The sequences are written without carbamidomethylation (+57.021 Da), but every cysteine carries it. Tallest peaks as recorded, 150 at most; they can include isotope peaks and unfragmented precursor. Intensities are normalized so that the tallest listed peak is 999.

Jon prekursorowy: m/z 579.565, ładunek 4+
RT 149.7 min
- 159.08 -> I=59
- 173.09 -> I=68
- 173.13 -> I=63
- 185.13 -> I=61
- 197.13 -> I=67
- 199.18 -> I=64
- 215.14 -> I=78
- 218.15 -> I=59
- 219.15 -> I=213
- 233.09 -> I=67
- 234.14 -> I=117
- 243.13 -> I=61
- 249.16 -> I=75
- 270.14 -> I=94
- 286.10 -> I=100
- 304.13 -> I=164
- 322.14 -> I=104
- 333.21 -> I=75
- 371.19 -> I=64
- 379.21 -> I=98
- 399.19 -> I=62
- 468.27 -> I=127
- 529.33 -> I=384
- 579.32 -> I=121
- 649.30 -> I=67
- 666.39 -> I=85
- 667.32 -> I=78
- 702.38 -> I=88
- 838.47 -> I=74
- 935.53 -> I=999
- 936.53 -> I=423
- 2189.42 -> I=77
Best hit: SAYITMALLESSLPATHPVVSK
Estimated confidence: fairly high
Mods: none; Calculated mass: 2314.2243 Da; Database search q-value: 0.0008; Cleavage: one end was not made by the enzyme; Order not fixed by the main ion series: S1-A2, I4-M6, A7-L13, A15-T16, P18-V19, S21-K22
Peak labels: 234.14 -> y2, 333.21 -> y3, 529.33 -> y5, 666.39 -> y6, 838.47 -> y8, 935.53 -> y9, 468.27 -> y9++, 159.08 -> b2, 322.14 -> b3, 667.32 -> b6, 649.30 -> b6-H2O, 173.09 -> int. AT, 185.13 -> int. AL, 197.13 -> int. PV, 215.14 -> int. IT, 233.09 -> int. TM, 243.13 -> int. LE, 270.14 -> int. PAT, 304.13 -> int. TMA, 936.53 -> y9 isotope

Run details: Proteins were cut into peptides with trypsin. Recorded on Q Exactive Plus.